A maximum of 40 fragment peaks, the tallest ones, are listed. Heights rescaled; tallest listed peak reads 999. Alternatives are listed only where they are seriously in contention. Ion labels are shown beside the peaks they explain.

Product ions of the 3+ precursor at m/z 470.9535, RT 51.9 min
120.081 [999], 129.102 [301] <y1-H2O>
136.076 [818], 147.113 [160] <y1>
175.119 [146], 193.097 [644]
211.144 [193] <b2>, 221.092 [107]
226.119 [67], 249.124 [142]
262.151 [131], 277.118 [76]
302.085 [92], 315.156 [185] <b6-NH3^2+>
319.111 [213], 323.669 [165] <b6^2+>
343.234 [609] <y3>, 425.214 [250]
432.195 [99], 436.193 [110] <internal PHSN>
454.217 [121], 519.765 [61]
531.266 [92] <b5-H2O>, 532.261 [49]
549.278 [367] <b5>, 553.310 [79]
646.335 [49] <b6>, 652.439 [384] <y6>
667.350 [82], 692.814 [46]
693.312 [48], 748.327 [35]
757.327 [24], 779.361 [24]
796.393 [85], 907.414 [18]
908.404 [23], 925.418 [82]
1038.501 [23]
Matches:
1. LPHSNPLPLVPVK	high
Formula: C67H111N17O16; Calculated monoisotopic mass: 1409.8395 Da; Precursor mass error: -0.6 ppm; Matched intensity: 36%; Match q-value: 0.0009; Protein's organism: Mus musculus; Stretches of unproven order: L1-P2, H3-N5, P8-V10, P11-V12

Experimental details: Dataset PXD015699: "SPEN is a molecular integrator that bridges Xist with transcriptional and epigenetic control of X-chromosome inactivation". Biological source: Mus musculus. Sample conditions: material: nuclear extract; extract: GFP-trap immunoprecipitate. The digest was prepared with trypsin. Mass spectrometer Q Exactive HF-X, fragmentation HCD.